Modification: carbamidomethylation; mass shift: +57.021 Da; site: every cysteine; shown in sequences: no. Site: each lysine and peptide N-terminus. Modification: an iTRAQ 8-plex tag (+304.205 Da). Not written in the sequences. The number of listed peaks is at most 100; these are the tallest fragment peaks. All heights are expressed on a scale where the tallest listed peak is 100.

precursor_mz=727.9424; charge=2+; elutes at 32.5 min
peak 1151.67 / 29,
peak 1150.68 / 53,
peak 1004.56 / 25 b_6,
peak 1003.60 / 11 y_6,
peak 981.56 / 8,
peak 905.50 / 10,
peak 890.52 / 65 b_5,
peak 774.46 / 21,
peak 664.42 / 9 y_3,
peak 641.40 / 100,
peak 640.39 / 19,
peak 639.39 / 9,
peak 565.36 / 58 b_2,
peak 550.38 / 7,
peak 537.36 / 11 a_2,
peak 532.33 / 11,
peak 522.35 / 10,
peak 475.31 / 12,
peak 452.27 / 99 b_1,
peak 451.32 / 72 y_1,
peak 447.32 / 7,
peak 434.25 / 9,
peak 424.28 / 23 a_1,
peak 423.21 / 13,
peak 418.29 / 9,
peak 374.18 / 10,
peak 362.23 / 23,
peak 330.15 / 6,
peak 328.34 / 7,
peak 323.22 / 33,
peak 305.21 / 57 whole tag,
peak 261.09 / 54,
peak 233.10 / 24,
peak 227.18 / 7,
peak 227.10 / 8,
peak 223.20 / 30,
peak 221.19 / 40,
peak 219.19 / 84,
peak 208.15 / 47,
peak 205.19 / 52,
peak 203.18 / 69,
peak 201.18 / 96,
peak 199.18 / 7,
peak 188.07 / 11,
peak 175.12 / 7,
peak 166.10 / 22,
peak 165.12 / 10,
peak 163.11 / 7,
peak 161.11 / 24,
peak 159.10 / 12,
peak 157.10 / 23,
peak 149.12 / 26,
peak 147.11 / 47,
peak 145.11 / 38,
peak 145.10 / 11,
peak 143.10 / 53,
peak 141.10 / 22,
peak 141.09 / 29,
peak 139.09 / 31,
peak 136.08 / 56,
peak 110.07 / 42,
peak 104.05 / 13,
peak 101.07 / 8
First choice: FLPEVNK (prob. 90%)
Mods: only the fixed ones
Molecular formula: C54[13C]14H111N15[15N]2O17
Intensity explained: 23%
Cleavages seen: 5 of 6
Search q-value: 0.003
Organism: Ctenopharyngodon idella
Residues whose order the peaks leave open: P3-E4

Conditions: Digestion: trypsin. Analysis was carried out on Q Exactive.